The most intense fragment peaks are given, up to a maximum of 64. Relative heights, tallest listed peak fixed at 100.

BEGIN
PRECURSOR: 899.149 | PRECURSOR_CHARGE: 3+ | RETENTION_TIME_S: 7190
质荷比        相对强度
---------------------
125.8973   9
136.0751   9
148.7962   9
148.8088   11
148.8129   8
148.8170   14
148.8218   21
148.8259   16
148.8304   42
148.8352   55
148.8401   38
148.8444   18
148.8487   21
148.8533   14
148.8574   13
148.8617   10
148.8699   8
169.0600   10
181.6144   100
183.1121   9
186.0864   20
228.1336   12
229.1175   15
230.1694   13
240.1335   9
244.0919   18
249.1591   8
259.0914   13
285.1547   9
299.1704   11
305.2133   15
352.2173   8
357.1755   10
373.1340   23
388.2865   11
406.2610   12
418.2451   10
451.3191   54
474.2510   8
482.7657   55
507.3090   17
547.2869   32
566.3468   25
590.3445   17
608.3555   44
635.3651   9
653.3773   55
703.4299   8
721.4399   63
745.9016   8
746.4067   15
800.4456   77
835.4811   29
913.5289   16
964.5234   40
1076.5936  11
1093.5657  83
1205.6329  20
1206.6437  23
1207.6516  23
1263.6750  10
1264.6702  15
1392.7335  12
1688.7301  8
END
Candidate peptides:
  (tmtpro)-TTTLNEELGQVEYIFSDK(tmtpro) - 99%
Chemical formula: C108[13C]14H193N23[15N]4O40; Monoisotopic mass: 2694.4249 Da; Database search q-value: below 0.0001; Protein: Phospholipid-transporting ATPase ID (ATP8B2, P98198); Taxon: Homo sapiens; Residues the ladder does not order: Q10-V11
Peak identities:
y1+ 451.32
y2+ 566.35
y3+ 653.38
y4+ 800.45
y5+ 913.53
y6+ 1076.59
y7+ 1205.63
b1+ 406.26
b2+ 507.31
b3+ 608.36
b4+ 721.44
b5+ 835.48
b6+ 964.52
b7+ 1093.57
b8+ 1206.64
b9+ 1263.68
y3-H2O+ 635.37
b3-H2O+ 590.34
b4-H2O+ 703.43
int(GQ) 186.09
int(LN) 228.13
int(VE) 229.12
int(NE) 244.09
int(EE) 259.09
int(GQV) 285.15
int(LGQ) 299.17
int(LNE) 357.18
int(NEE) 373.13
immonium Y 136.08
cleaved tag 305.21
b8+ M+1 1207.65
b9+ M+1 1264.67

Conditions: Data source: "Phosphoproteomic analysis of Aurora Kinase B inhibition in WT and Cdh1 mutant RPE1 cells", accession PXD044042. This sample is of Homo sapiens origin. Experimental condition: strain: RPE1; material: cells; tmt mix: wild type and Cdh1 mutant, barasertib and untreated. The enzyme used for digestion was trypsin. Recorded with HCD fragmentation (instrument: Orbitrap Eclipse).